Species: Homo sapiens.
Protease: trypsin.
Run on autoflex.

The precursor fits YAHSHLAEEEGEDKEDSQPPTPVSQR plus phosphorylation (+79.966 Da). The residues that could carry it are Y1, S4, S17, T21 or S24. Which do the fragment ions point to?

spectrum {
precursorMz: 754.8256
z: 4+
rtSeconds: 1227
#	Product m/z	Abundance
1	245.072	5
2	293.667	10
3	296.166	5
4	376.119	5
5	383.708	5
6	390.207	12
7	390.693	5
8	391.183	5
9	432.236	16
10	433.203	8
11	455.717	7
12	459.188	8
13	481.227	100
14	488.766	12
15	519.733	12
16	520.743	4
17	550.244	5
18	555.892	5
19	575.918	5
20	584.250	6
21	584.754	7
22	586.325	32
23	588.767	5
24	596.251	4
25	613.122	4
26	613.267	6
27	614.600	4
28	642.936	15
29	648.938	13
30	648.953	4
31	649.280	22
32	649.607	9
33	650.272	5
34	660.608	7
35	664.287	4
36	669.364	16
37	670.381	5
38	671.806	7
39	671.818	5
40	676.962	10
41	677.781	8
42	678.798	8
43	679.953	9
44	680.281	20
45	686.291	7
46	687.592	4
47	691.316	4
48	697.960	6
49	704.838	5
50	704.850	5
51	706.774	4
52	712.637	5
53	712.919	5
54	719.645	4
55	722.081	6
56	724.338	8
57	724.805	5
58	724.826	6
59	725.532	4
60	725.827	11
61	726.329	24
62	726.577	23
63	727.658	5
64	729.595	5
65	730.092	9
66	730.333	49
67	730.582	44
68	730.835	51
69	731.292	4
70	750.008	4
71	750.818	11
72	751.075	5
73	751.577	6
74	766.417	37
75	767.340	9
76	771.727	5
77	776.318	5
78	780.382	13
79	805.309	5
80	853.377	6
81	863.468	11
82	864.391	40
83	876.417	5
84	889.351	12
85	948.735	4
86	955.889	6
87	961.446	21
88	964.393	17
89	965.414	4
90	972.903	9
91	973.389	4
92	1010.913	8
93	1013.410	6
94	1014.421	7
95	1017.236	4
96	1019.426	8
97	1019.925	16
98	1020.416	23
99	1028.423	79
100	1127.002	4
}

Answer: T21 (YAHSHLAEEEGEDKEDSQPPT[+79.9663]PVSQR). T21 fits y5++ at 293.667, y3 at 390.207 and y5 at 586.325; the alternative, S24, fails to. Take y8++ at 481.227, y7 at 864.391 and b18++ at 1028.423: this evidence fits T21 and not S17. T21 accounts for y8++ at 481.227, y7 at 864.391 and b18++ at 1028.423, which S4 cannot do.

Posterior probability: 99%
Peak labels:
- y8++, 481.23
- b18++, 1028.42
- parent-H3PO4++++ iso2, 730.84
- parent-H3PO4++++, 730.33
- parent-H3PO4++++ iso1, 730.58
- y7, 864.39
- y7-H3PO4, 766.42
- y5, 586.33
- y8, 961.45
- b17++, 964.39
- y6-H3PO4, 669.36
- b18-NH3++, 1019.93
- y8-H3PO4++, 432.24
- b7, 780.38
- b9++, 519.73
- y3, 390.21
- y8-H3PO4, 863.47
- y5++, 293.67
- y6, 767.34
- b4, 459.19
- b18-H2O++, 1019.43
- b10++ iso1, 584.75
- b17-NH3++, 955.89
- b10++, 584.25
- y22+++, 853.38
- b15+++, 575.92
- y7-H3PO4++, 383.71
- b7++, 390.69
- y10++, 588.77
- y16-H3PO4++, 876.42
- b6-H2O, 691.32
- b5, 596.25